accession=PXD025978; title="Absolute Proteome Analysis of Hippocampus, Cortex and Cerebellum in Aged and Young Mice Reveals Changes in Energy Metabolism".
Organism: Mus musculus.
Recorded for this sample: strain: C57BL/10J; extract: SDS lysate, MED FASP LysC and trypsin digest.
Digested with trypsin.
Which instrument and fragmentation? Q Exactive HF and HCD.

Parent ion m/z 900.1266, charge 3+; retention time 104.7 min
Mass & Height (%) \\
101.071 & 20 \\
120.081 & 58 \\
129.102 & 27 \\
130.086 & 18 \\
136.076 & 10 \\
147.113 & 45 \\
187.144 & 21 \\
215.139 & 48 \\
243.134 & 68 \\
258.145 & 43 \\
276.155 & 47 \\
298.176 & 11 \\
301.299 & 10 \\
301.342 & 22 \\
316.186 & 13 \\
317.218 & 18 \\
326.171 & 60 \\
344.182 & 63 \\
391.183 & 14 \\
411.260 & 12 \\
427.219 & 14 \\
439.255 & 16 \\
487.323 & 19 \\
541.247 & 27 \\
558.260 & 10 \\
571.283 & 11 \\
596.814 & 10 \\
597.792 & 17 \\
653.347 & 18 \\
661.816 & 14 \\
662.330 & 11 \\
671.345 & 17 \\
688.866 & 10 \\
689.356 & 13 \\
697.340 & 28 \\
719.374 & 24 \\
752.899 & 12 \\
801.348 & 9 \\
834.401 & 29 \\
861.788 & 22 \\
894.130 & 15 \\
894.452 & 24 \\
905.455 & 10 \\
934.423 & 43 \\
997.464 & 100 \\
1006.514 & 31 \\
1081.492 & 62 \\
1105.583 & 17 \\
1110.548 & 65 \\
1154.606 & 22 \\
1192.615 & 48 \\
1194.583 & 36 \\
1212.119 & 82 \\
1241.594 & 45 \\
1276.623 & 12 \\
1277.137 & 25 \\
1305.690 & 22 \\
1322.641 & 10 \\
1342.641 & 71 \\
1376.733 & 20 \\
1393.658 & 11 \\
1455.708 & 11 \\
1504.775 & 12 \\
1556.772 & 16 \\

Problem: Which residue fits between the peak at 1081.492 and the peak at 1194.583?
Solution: For a gap of 113.091, the match is leucine or isoleucine (L/I), with residue mass 113.084.

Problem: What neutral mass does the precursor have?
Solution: Neutral mass: 2697.358 Da; formula: (m/z − 1.00728) × 3.

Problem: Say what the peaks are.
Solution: 147.113 y1 +K, 276.155 y2 +E, 391.183 y3 +D, 662.330 y6 +GTL, 905.455 y8 +SR, 1006.514 y9 +T, 1105.583 y10 +V, 1192.615 y11 +S, 596.814 y11(2+), 1305.690 y12 +L, 653.347 y12(2+), 1376.733 y13 +A, 688.866 y13(2+), 1504.775 y14 +Q, 752.899 y14(2+), 861.788 y23(3+), 571.283 b5, 934.423 b8 +FSE, 1081.492 b9 +F, 541.247 b9(2+), 1194.583 b10 +I, 597.792 b10(2+), 1322.641 b11 +Q, 661.816 b11(2+), 1393.658 b12 +A, 697.340 b12(2+), 1154.606 b21(2+), 1212.119 b22(2+) +D, 1276.623 b23(2+) +E, 129.102 y1-18, 130.086 y1-17, 258.145 y2-18, 894.130 precursor-18(3+), 894.452 precursor-17(3+), 187.144 TL-28 internal, 215.139 TL internal, 243.134 IE internal, 101.071 Imm-Q, 120.081 Imm-F

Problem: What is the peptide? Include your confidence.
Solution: DGRIEFSEFIQALSVTSRGTLDEK
Confidence: confident, 99%